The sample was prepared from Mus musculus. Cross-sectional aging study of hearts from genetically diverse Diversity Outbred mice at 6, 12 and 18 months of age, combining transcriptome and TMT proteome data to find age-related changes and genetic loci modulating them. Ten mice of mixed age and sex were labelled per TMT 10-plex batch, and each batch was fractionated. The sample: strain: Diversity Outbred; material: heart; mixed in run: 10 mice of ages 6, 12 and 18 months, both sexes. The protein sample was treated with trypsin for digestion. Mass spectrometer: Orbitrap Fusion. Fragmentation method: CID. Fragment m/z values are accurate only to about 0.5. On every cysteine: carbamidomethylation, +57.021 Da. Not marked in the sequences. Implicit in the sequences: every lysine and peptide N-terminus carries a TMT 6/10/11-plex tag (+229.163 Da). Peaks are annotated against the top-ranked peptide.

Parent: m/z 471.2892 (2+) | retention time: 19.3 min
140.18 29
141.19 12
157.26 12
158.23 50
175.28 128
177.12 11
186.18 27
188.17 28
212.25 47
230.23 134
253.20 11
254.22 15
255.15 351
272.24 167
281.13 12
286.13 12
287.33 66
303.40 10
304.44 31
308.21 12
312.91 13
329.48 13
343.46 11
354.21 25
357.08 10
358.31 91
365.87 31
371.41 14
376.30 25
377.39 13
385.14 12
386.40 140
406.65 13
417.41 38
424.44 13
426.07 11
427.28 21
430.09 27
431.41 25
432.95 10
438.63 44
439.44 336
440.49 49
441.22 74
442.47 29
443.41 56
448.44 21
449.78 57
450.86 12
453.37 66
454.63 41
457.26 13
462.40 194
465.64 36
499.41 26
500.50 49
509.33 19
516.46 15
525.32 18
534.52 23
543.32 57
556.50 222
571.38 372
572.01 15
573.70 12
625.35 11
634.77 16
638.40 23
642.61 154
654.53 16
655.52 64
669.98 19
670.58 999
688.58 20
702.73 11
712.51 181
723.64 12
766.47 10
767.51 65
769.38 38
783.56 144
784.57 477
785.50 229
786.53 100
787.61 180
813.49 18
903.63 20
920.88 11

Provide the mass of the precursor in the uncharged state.
Taking the proton mass 1.00728 off the m/z and then multiplying by 2 gives 940.564 Da.

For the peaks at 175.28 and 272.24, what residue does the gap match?
A difference of 96.96 is observed; it matches proline (P), residue mass 97.05.

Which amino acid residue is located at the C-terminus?
R, that is, arginine.

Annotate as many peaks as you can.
{"158.23": "y1-17", "175.28": "y1", "272.24": "y2", "287.33": "b1", "358.31": "a2", "386.40": "b2", "442.47": "y4", "443.41": "b3", "462.40": "precursor-18^2+", "499.41": "y5", "500.50": "b4", "556.50": "y6", "571.38": "b5", "638.40": "y7-17", "642.61": "a6", "655.52": "y7", "670.58": "b6", "767.51": "b7"}

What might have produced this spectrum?
GVGGAVPR
Reliability: 99%

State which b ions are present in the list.
b1, b2, b3, b4, b5, b6 and b7.

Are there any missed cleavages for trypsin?
No missed cleavages.